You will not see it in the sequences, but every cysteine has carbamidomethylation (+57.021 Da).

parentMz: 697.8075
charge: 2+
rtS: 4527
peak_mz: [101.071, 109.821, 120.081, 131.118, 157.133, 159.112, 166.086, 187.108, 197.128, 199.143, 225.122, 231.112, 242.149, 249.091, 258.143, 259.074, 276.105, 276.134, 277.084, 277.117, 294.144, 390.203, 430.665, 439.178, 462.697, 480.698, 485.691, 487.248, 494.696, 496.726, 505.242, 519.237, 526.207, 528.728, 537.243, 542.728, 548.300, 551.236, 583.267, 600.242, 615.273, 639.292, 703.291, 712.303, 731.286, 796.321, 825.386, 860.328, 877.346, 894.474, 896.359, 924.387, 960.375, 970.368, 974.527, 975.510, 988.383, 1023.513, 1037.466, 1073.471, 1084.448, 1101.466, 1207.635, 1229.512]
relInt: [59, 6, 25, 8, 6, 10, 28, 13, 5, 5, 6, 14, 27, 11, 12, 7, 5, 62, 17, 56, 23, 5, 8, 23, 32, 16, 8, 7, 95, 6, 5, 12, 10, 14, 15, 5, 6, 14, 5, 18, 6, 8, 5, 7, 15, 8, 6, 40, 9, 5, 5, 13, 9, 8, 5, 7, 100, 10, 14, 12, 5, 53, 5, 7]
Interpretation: M(+15.99)ESVHMEQLQF
Match confidence: 0.99
PTMs: oxidation on M1
Formula: C59H91N15O20S2
Calculated monoisotopic mass: 1393.6006 Da
Error: -0.1 ppm
Bond coverage: 7 of 10
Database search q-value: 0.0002
Observed mass: 1393.600 Da
Annotation: 101.071 [imm. Q]; 120.081 [imm. F]; 159.112 [SV-CO internal]; 166.086 [y1]; 187.108 [SV internal]; 242.149 [QL internal]; 249.091 [a2]; 259.074 [b2-H2O]; 276.134 [y2-H2O]; 277.084 [b2]; 277.117 [y2-NH3]; 294.144 [y2]; 390.203 [y3-NH3]; 430.665 [b7++]; 485.691 [b8-H2O++]; 494.696 [b8++]; 526.207 [HMEQ internal]; 542.728 [b9-NH3++]; 551.236 [b9++]; 600.242 [b5]; 703.291 [a6]; 731.286 [b6]; 796.321 [b7-CH4SO]; 860.328 [b7]; 924.387 [b8-CH4SO]; 970.368 [b8-H2O]; 988.383 [b8]; 1037.466 [b9-CH4SO]; 1073.471 [a9]; 1084.448 [b9-NH3]; 1101.466 [b9]

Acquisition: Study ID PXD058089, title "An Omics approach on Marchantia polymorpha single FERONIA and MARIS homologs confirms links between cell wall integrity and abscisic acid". The biological source of the sample is Marchantia polymorpha. The sample: run type: fraction series; material: thallus with rhizoids; pooled conditions: Tak-1, Tak-2, Mpfer-1, Mpmri-1; extract: strong cation exchange fractionation; fraction: SCX fraction 6. The enzyme used for digestion was trypsin. Fragmentation was carried out by HCD, with Q Exactive Plus as the instrument.